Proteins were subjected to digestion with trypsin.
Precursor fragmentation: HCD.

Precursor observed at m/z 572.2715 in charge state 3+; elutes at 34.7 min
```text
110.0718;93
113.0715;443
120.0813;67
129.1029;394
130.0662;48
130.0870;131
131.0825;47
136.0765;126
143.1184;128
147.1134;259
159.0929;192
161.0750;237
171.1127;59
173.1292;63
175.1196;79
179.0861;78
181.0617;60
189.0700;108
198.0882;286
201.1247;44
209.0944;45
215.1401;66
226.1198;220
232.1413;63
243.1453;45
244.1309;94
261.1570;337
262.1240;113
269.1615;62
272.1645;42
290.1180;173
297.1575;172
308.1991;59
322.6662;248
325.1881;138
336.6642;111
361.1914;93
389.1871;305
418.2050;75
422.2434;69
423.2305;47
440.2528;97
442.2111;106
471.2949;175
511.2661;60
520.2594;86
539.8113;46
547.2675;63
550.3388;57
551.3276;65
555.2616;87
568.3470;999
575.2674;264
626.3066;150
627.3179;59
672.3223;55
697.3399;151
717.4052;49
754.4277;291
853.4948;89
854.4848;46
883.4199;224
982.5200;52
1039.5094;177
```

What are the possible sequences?
GMEGSTLGVWAAHGEGR
How sure: 99%

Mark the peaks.
110.07 = H immonium | 159.09 = W immonium | 161.08 = a2 | 175.12 = y1 | 189.07 = b2 | 232.14 = y2 | 290.12 = a3 | 418.21 = y4 | 442.21 = y8^2 | 520.26 = y10^2 | 555.26 = y5 | 626.31 = y6 | 697.34 = y7 | 883.42 = y8 | 1039.51 = y10

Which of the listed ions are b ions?
b2.

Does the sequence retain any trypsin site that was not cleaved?
None were missed.